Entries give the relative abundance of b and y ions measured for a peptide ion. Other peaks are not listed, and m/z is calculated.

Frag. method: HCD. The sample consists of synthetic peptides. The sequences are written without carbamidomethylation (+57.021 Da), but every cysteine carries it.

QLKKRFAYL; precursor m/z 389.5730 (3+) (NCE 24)
-----
132.102 Th / 100 <y1>
242.150 Th / 9 <b2>
295.165 Th / 13 <y2>
399.237 Th / 2 <y6^2>
436.777 Th / 5 <b7^2>
463.285 Th / 9 <y7^2>
518.309 Th / 71 <b8^2>
519.827 Th / 9 <y8^2>
797.467 Th / 2 <y6>
-----

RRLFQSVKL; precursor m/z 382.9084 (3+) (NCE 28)
-----
132.102 Th / 25 <y1>
157.108 Th / 1 <b2^2>
260.197 Th / 9 <y2>
287.185 Th / 2 <b4^2>
313.210 Th / 1 <b2>
351.214 Th / 8 <b5^2>
394.730 Th / 59 <b6^2>
444.264 Th / 47 <b7^2>
446.297 Th / 1 <y4>
508.312 Th / 100 <b8^2>
573.362 Th / 2 <b4>
701.421 Th / 1 <b5>
788.453 Th / 4 <b6>
887.521 Th / 3 <b7>
-----

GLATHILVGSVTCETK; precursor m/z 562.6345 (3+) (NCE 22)
-----
147.113 Th / 23 <y1>
171.113 Th / 21 <b2>
242.150 Th / 7 <b3>
248.160 Th / 5 <y2>
319.644 Th / 14 <y5^2>
353.716 Th / 14 <b7^2>
369.179 Th / 12 <y6^2>
377.203 Th / 4 <y3>
403.250 Th / 18 <b8^2>
412.695 Th / 6 <y7^2>
431.761 Th / 5 <b9^2>
441.205 Th / 20 <y8^2>
490.740 Th / 15 <y9^2>
524.811 Th / 2 <b11^2>
537.234 Th / 23 <y4>
547.282 Th / 3 <y10^2>
575.335 Th / 9 <b12^2>
593.341 Th / 16 <b6>
638.281 Th / 100 <y5>
706.425 Th / 45 <b7>
722.877 Th / 11 <y13^2>
737.350 Th / 23 <y6>
758.395 Th / 54 <y14^2>
805.493 Th / 28 <b8>
824.382 Th / 16 <y7>
862.515 Th / 9 <b9>
881.403 Th / 55 <y8>
949.547 Th / 14 <b10>
980.472 Th / 8 <y9>
-----